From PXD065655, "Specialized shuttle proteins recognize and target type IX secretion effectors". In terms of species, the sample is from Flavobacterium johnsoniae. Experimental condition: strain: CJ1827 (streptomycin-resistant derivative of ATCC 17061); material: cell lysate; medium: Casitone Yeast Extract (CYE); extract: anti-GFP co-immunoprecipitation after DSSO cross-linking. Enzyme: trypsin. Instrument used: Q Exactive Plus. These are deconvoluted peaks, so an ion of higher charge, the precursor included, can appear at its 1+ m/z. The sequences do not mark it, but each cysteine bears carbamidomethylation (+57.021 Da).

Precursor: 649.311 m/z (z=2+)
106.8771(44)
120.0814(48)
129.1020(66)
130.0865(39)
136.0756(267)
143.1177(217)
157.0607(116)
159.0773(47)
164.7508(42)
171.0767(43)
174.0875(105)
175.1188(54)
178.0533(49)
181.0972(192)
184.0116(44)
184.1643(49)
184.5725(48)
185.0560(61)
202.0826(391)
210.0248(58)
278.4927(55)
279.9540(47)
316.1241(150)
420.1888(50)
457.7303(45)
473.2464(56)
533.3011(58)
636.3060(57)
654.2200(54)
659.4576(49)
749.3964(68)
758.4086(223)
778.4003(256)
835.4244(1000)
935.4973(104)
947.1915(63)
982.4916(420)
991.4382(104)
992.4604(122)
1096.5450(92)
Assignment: NSNFGGSTSAISR (high, 99%)
Mods: none | Elemental formula: C52H84N18O21 | Monoisotopic mass: 1296.6058 Da | Cleavages seen: 6 of 12 | Protein match: TonB-linked outer membrane protein, SusC/RagA family (SAMN05444388_103393, A0A1M5LAZ5) | Organism: Flavobacterium johnsoniae
Fragment matches:
mz,ion
120.0814,immonium F
159.0773,internal SA
174.0875,a(2)
175.1188,y(1)
185.0560,b(2)-NH3
202.0826,b(2)
316.1241,b(3)
533.3011,y(5)
778.4003,y(8)
835.4244,y(9)
982.4916,y(10)
1096.5450,y(11)